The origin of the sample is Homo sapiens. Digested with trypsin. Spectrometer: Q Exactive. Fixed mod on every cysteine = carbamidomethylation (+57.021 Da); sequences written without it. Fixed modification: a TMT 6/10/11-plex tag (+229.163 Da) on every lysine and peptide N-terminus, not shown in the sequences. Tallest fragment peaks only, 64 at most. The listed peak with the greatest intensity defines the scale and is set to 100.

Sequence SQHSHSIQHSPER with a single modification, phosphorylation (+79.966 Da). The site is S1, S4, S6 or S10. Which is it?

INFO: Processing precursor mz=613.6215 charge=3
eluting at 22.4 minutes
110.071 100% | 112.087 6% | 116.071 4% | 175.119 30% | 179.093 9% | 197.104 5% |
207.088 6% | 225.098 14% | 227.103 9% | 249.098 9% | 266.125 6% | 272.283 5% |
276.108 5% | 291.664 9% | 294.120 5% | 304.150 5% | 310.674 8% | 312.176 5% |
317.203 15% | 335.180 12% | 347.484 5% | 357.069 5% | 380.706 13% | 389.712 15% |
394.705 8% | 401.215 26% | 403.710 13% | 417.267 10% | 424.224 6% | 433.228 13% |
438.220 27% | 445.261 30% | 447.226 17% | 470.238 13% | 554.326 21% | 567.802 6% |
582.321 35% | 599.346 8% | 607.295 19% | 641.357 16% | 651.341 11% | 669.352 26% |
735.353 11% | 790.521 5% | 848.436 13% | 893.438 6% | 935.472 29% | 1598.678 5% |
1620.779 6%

b_6²⁺ at 447.226, b_8²⁺ at 567.802 and b_6 at 893.438 can be explained by S10 but not by S6. The observation of b_5²⁺ at 403.710, b_6²⁺ at 447.226 and b_4 at 669.352 is consistent with S10 and inconsistent with S4. Take b_2 at 445.261, b_3 at 582.321 and b_4 at 669.352: this evidence fits S10 and not S1. With the modification at S10, the peptide reads SQHSHSIQHS(ph)PER.

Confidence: 99%
Fragment ions: 110.071 (H immonium); 112.087 (R-NH3 immonium); 175.119 (y_1); 197.104 (internal-HS-CO); 207.088 (internal-HS-H2O); 225.098 (internal-HS); 227.103 (internal-PE); 266.125 (internal-QH); 291.664 (b_3²⁺); 304.150 (y_5-H3PO4²⁺); 317.203 (b_1); 335.180 (b_4²⁺); 394.705 (b_5-H2O²⁺); 401.215 (y_3); 403.710 (b_5²⁺); 417.267 (a_2); 438.220 (b_6-H2O²⁺); 445.261 (b_2); 447.226 (b_6²⁺); 470.238 (y_4-H3PO4); 554.326 (a_3); 567.802 (b_8²⁺); 582.321 (b_3); 607.295 (y_5-H3PO4); 641.357 (a_4); 651.341 (b_4-H2O); 669.352 (b_4); 735.353 (y_6-H3PO4); 848.436 (y_7-H3PO4); 893.438 (b_6); 935.472 (y_8-H3PO4)